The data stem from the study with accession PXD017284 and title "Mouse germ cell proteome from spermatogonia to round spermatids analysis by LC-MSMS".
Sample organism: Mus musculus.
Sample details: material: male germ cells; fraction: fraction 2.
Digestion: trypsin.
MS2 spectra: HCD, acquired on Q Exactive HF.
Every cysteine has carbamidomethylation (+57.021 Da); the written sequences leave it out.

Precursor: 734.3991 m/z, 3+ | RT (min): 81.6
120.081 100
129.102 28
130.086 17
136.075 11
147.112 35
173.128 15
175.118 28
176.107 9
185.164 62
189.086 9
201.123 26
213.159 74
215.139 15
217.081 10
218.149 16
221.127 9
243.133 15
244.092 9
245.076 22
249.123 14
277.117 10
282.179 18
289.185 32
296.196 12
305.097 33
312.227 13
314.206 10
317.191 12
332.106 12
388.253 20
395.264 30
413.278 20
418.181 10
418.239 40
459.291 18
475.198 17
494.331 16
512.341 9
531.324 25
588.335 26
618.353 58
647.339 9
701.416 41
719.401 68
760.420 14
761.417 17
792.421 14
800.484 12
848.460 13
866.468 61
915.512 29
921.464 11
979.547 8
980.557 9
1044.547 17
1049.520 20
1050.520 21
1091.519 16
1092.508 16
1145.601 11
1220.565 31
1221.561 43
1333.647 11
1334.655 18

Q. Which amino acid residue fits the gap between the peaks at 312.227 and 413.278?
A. They sit 101.051 apart, and that matches threonine (T) (residue mass 101.048).

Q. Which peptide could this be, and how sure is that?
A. {"VLVTVLTSDQTEDVLEAVAAK": 0.99}

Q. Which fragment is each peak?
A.
y1-H2O+	129.102
y1-NH3+	130.086
y1+	147.112
a2+	185.164
y2-NH3+	201.123
b2+	213.159
y2+	218.149
y3+	289.185
int. LVT-H2O	296.196
b3+	312.227
int. LVT	314.206
y4+	388.253
b4-H2O+	395.264
b4+	413.278
y5+	459.291
b5-H2O+	494.331
b5+	512.341
y6+	588.335
y7+	701.416
y8+	800.484
y9+	915.512
y10+	1044.547
y11+	1145.601

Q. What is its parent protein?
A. Sorting nexin-17 (Snx17, Q8BVL3), residues 129 to 149.